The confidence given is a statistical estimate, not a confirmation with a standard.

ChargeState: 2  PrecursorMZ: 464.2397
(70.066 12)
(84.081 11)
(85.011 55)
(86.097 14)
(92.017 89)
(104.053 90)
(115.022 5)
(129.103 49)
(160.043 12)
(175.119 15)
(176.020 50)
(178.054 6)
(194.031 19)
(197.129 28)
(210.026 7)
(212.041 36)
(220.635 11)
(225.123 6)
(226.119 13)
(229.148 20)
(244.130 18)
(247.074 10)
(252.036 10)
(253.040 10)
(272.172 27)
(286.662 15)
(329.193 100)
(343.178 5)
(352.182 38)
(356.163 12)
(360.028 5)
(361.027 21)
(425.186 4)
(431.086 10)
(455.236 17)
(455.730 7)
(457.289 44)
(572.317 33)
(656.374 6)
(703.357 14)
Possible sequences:
#1 (pyro)-QLMDKGPR: 99%
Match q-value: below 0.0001
Neutral mass: 926.465 Da
Stretches of unproven order: Q1-L2
Interpreted peaks:
70.066: imm P
84.081: imm K-NH3
86.097: imm L/I
104.053: imm M
175.119: y1
197.129: a2
220.635: y4-NH3++
225.123: b2
229.148: y4++
244.130: int. DK
247.074: int. MD
272.172: y2
286.662: y5++
329.193: y3
343.178: y6-H2O++
352.182: y6++
356.163: b3
455.236: parent-H2O++
455.730: parent-NH3++
457.289: y4
572.317: y5
703.357: y6

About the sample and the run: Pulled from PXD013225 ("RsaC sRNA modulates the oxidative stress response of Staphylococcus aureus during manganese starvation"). Material from Staphylococcus aureus was analysed. The study examines how the atypical small RNA RsaC of Staphylococcus aureus controls the oxidative stress response, manganese import and nutritional immunity. Label-free proteomics compared cytoplasmic proteins of tested strains grown for 6 h in BHI or in manganese-depleted (chelex-treated) BHI with or without added MnCl2. Sample conditions: material: cytoplasmic proteins; method: label-free nanoLC-MS/MS. The peptides result from digestion with trypsin.